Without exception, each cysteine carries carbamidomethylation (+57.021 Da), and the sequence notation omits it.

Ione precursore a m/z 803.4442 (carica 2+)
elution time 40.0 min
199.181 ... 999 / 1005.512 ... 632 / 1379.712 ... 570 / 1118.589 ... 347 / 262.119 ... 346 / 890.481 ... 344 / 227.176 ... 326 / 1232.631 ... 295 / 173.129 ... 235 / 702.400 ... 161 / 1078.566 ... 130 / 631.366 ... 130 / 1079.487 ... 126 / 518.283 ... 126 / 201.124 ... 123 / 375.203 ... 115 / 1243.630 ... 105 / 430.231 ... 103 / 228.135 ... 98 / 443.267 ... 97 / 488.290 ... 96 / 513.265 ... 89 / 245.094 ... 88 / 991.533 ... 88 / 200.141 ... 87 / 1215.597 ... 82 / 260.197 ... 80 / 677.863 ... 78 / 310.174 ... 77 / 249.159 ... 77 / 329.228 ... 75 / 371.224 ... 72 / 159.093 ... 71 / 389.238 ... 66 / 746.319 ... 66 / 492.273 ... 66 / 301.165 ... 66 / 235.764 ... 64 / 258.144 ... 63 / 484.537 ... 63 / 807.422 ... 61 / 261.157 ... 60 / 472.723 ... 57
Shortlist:
1. IIFNLDSTALEELK (confidence 0.99)
Modifications: none
Elemental formula: C73H120N16O24
Intensity explained: 70%
Backbone bonds with an ion: 10 of 13
Neutral mass: 1604.874 Da
Termini: one end was not made by the enzyme
Fragment ions:
199.181 ... 999 <a_2> / 1005.512 ... 632 <y_9> / 1379.712 ... 570 <y_12> / 1118.589 ... 347 <y_10> / 262.119 ... 346 <internal FN> / 890.481 ... 344 <y_8> / 227.176 ... 326 <b_2> / 1232.631 ... 295 <y_11> / 173.129 ... 235 <?> / 702.400 ... 161 <y_6> / 1078.566 ... 130 <?> / 631.366 ... 130 <y_5> / 1079.487 ... 126 <?> / 518.283 ... 126 <y_4> / 201.124 ... 123 <?> / 375.203 ... 115 <internal IFN> / 1243.630 ... 105 <?> / 430.231 ... 103 <?> / 228.135 ... 98 <internal NL> / 443.267 ... 97 <?> / 488.290 ... 96 <b_4> / 513.265 ... 89 <?> / 245.094 ... 88 <?> / 991.533 ... 88 <?> / 200.141 ... 87 <internal NL-CO> / 1215.597 ... 82 <y_11-NH3> / 260.197 ... 80 <y_2> / 677.863 ... 78 <?> / 310.174 ... 77 <?> / 249.159 ... 77 <?> / 329.228 ... 75 <?> / 371.224 ... 72 <y_3-H2O> / 159.093 ... 71 <?> / 389.238 ... 66 <y_3> / 746.319 ... 66 <?> / 492.273 ... 66 <?> / 301.165 ... 66 <?> / 235.764 ... 64 <?> / 258.144 ... 63 <?> / 484.537 ... 63 <?> / 807.422 ... 61 <?> / 261.157 ... 60 <?> / 472.723 ... 57 <?>

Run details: Conditions of this sample: organism: Plasmodium falciparum; strain: NF54; extract: streptavidin pull-down of biotinylated proteins; method: nanoLC-MS/MS Orbitrap Exploris 480 DDA positive mode. The peptides come from proteins digested with trypsin. MS/MS fragmentation: HCD.